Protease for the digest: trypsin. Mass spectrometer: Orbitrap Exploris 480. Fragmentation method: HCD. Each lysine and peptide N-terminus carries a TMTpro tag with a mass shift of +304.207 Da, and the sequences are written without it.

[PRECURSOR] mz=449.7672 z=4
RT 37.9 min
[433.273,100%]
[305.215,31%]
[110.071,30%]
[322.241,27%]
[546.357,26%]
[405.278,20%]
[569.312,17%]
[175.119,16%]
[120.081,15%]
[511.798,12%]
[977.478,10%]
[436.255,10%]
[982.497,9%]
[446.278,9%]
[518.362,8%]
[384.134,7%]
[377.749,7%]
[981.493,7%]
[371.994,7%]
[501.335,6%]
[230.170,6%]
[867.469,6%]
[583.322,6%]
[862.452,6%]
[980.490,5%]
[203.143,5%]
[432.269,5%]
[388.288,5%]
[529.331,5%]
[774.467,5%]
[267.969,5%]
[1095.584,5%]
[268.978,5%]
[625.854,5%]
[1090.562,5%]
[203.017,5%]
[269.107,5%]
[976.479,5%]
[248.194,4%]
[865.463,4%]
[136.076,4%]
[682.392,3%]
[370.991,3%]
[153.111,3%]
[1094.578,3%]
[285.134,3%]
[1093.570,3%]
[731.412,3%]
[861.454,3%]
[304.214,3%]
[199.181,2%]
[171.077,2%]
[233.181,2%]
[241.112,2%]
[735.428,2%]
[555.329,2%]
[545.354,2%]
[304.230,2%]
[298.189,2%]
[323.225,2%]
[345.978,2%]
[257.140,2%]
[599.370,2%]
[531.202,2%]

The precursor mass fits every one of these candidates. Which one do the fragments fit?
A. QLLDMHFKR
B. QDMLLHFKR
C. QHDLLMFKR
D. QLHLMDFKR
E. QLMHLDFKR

Pick A, QLLDMHFKR. Number of matched b and y ions: 12 for A, 7 for B, 6 for C, 8 for D and 8 for E.

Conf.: confident, 99%
Peaks accounted for:
- b1, 433.273
- cleaved tag, 305.215
- immonium H, 110.071
- b2, 546.357
- a1, 405.278
- y6 2+, 569.312
- y1, 175.119
- immonium F, 120.081
- y5 2+, 511.798
- y4 2+, 446.278
- a2, 518.362
- int. DMH, 384.134
- y3 2+, 377.749
- y2 3+, 203.143
- b2-NH3, 529.331
- b4, 774.467
- y7 2+, 625.854
- int. MH, 269.107
- y8 2+, 682.392
- int. HF, 285.134
- y2 2+, 304.214
- int. MH-CO, 241.112
- int. HF-CO, 257.140
- int. DMHF, 531.202